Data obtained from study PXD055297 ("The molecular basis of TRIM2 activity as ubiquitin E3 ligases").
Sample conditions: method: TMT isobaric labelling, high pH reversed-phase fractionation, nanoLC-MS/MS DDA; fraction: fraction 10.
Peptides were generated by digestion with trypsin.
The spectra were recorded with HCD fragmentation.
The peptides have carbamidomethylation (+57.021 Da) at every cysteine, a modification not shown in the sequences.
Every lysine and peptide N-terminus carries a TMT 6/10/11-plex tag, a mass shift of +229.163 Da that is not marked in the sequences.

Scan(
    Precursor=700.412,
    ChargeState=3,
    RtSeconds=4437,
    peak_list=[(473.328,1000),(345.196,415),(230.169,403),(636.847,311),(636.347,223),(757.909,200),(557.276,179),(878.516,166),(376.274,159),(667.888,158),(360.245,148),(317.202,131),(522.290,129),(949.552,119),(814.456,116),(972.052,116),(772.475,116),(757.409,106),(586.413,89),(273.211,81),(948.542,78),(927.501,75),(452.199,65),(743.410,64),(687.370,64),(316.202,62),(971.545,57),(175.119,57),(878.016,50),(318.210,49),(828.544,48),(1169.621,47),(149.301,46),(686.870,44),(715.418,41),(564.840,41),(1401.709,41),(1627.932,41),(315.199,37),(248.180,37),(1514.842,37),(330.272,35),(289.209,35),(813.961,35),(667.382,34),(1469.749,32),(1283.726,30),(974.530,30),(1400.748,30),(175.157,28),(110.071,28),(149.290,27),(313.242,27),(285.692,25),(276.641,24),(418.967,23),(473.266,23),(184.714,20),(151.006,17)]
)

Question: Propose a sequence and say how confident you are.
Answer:
* DPDKEIDELIPK [99%]

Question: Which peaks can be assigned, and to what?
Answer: 230.169 (whole tag); 317.202 (a1); 345.196 (b1); 376.274 (y1); 473.328 (y2); 522.290 (b5++); 557.276 (b3); 586.413 (y3); 636.347 (b7++); 636.847 (b7++ 13C); 715.418 (internal DKEI); 757.409 (b9++); 813.961 (b10++); 828.544 (y5); 878.016 (y11++); 927.501 (internal PDKEID)